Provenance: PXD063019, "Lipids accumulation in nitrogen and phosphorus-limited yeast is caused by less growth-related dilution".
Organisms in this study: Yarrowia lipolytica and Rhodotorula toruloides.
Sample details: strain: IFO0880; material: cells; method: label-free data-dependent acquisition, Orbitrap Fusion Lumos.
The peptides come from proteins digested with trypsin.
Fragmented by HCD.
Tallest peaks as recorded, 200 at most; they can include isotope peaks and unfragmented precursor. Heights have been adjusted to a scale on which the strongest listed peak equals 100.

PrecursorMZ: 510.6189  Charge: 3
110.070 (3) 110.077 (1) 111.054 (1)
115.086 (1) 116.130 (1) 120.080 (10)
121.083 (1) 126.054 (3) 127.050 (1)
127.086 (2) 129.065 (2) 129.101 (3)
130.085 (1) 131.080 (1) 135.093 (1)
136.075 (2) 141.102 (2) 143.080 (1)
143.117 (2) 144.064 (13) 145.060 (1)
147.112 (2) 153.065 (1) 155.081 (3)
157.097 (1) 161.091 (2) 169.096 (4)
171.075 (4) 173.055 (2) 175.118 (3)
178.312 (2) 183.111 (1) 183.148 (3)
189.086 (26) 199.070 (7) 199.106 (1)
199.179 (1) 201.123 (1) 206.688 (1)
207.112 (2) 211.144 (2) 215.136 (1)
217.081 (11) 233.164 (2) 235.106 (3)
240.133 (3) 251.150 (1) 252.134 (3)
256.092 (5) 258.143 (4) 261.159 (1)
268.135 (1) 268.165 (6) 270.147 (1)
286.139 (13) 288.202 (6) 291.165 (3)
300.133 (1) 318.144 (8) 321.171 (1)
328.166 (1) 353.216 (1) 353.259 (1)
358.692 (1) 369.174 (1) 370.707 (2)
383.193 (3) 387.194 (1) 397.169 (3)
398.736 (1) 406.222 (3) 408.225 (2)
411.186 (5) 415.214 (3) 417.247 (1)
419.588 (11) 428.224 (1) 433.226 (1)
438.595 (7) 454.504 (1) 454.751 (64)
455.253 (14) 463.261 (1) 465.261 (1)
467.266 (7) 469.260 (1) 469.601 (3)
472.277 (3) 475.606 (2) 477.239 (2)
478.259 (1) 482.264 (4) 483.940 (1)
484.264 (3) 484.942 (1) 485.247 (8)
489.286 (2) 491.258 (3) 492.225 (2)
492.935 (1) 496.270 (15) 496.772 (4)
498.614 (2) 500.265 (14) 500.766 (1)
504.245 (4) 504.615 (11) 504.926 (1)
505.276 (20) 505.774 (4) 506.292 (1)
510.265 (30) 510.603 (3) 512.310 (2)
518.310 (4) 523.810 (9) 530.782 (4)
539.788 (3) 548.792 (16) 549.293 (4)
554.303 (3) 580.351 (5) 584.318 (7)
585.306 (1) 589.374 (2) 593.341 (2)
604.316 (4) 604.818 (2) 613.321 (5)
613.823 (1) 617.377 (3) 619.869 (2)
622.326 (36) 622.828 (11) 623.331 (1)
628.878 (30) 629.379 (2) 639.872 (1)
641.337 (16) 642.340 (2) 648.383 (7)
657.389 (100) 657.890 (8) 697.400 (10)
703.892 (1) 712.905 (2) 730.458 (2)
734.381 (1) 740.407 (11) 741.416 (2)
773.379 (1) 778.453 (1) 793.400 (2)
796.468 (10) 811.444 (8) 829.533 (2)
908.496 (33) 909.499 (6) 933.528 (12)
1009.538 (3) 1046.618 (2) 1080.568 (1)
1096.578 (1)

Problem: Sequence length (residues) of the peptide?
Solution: Residue count: 15.

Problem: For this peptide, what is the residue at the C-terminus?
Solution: Lysine, symbol K.

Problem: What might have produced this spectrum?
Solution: DTGPLLHVLVGHGSK (almost certain)

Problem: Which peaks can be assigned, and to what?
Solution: 147.112: y1; 291.165: y3; 428.224: y4; 485.247: y5; 584.318: y6; 697.400: y7; 796.468: y8; 398.736: y8(2+); 933.528: y9; 467.266: y9(2+); 1046.618: y10; 523.810: y10(2+); 580.351: y11(2+); 628.878: y12(2+); 419.588: y12(3+); 657.389: y13(2+); 438.595: y13(3+); 472.277: y14(3+); 217.081: b2; 734.381: b7; 129.101: y1-H2O; 130.085: y1-NH3; 778.453: y8-H2O; 619.869: y12-H2O(2+); 648.383: y13-H2O(2+); 199.070: b2-H2O; 256.092: b3-H2O; 358.692: b7-H2O(2+); 408.225: b8-H2O(2+); 189.086: a2; 504.615: parent-H2O(3+); 268.165: internal GPL; 110.070: imm. H; 629.379: y12(2+) isotope; 657.890: y13(2+) isotope